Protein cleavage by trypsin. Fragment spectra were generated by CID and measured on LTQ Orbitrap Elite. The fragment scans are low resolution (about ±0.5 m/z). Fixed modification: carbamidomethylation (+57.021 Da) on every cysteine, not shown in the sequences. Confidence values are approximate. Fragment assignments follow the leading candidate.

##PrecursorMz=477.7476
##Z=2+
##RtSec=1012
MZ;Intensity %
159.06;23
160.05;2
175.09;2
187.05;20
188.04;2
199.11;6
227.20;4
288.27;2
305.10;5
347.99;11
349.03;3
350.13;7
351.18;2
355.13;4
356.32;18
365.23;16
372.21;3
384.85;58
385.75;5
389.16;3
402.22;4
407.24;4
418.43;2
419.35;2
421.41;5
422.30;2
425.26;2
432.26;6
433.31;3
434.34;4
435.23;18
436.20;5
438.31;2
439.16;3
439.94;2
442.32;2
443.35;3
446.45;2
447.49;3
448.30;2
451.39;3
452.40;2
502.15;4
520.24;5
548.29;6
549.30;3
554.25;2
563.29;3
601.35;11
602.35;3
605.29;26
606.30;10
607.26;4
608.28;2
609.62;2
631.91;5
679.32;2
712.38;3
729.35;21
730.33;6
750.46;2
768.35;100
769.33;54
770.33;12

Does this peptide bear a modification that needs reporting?
No, nothing to report.

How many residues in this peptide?
It contains 10 residues.

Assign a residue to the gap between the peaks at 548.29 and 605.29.
The observed gap, 57.00, agrees with the residue mass of glycine (G), 57.02.

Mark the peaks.
159.06 a2+
187.05 b2+
347.99 y4+
350.13 b3+
351.18 b3+ isotope
384.85 y8++
389.16 b4-H2O+
407.24 b4+
435.23 y5+
436.20 y5+ isotope
502.15 b5-H2O+
520.24 b5+
548.29 y6+
605.29 y7+
606.30 y7+ isotope
768.35 y8+
769.33 y8+ isotope

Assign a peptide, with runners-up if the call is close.
SVYGLSGSGK
How sure: 99%
Alternatives: n/a